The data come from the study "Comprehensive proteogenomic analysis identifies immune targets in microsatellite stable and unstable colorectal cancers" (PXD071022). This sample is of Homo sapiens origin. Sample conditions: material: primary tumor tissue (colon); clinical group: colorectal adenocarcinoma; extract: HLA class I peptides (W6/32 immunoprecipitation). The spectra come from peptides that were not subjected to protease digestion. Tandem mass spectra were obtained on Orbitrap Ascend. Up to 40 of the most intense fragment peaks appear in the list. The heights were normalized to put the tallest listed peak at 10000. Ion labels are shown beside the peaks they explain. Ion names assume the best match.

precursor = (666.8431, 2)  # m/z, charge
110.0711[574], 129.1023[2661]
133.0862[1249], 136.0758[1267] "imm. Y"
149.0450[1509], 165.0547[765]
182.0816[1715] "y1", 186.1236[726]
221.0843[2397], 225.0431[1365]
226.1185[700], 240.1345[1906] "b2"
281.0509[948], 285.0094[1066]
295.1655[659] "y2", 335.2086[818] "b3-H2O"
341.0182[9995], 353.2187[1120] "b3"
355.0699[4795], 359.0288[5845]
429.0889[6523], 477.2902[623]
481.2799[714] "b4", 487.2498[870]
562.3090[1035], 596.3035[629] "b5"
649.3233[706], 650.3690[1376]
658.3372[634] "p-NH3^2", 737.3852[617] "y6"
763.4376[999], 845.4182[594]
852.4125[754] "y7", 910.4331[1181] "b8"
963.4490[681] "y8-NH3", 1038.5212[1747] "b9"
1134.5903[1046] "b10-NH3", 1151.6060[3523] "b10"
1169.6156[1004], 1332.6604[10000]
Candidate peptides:
* (pyro)-QKIQDAQDKLY	99%
Modified residues: cyclisation to pyroglutamate on the N-terminus
Elemental formula: C59H93N15O20
Theoretical neutral mass: 1331.6721 Da
Backbone bonds with an ion: 7 of 10
Measured neutral mass: 1331.672 Da
Residues the ladder does not order: Q1-K2, A6-D8